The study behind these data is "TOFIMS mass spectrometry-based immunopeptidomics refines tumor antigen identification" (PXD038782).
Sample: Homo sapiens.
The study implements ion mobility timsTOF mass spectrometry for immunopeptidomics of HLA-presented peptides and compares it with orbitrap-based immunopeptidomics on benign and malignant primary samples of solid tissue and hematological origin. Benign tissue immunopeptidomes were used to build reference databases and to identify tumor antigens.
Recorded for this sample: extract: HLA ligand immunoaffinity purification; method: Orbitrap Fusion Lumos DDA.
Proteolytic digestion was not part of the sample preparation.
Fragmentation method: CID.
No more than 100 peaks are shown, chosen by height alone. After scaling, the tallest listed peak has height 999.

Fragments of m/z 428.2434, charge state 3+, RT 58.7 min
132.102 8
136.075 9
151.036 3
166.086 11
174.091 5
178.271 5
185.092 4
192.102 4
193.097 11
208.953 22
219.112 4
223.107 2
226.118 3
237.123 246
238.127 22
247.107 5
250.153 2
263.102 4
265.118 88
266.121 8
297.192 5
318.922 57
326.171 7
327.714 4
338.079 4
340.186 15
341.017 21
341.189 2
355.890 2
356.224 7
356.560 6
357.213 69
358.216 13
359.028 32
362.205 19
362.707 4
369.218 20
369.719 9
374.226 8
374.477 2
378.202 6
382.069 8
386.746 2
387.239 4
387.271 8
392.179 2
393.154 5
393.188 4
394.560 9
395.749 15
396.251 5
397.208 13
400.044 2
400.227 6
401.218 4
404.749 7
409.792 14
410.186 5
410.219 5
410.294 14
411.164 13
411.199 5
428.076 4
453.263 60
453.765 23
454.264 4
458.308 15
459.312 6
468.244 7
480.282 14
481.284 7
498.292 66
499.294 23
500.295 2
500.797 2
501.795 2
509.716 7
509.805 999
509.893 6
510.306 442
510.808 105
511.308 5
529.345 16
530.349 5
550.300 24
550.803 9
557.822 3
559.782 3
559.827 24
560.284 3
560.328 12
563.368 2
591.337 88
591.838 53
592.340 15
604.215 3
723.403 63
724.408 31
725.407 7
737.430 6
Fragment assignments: 136.075 imm Y; 166.086 y1; 237.123 a2; 238.127 a2 13C; 247.107 b2-18; 265.118 b2; 266.121 b2 13C; 378.202 b3; 387.239 y6-17^2; 392.179 int(YLD); 394.560 y9^3; 395.749 y6^2; 396.251 y6^2 13C; 453.263 y7^2; 453.765 y7^2 13C; 454.264 y7^2 13C2; 509.805 y8^2; 510.306 y8^2 13C; 510.808 y8^2 13C2; 511.308 y8^2 13C3; 563.368 y4; 591.337 y9^2; 591.838 y9^2 13C; 592.340 y9^2 13C2
First choice: TYLDQVKIRF
Confidence: high
Mods: none; Molecular formula: C60H95N15O16; Matched intensity: 72%; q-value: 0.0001; Measured neutral mass: 1281.708 Da